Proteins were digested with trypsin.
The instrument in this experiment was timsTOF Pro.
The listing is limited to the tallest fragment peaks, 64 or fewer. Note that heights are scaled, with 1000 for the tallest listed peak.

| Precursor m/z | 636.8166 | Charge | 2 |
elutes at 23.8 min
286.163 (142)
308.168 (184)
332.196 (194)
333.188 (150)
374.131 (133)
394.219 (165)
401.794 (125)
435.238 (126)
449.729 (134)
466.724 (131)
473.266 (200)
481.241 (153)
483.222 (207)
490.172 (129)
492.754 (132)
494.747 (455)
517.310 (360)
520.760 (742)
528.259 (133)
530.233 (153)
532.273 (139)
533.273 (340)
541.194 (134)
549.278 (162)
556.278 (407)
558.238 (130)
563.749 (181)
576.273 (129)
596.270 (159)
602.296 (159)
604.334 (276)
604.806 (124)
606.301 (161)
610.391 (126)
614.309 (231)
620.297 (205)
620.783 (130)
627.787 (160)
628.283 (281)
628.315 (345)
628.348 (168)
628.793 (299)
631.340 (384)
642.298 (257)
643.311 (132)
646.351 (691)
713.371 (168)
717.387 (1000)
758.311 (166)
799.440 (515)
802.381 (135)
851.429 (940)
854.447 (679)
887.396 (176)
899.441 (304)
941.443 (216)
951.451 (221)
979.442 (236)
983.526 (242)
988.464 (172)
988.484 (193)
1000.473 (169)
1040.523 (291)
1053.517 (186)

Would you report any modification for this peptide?
No, nothing to report.

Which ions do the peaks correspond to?
851.429,y9
494.747,y10^2
631.340,y7
628.315,parent-NH3^2
642.298,b6
614.309,y7-NH3
941.443,b9
332.196,y4
988.484,y10
532.273,y6

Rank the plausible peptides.
GNLHGYVAEGGAK, probability 99%

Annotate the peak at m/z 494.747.
m/z 494.747 represents y10^2, namely the last 10 residues (HGYVAEGGAK), charge 2+.

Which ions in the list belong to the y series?
y4, y6, y7, y9 and y10.

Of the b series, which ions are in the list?
b6 and b9.

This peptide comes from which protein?
Aldehyde dehydrogenase family 16 member A1 (ALDH16A1, Q8IZ83), residues 552 to 564.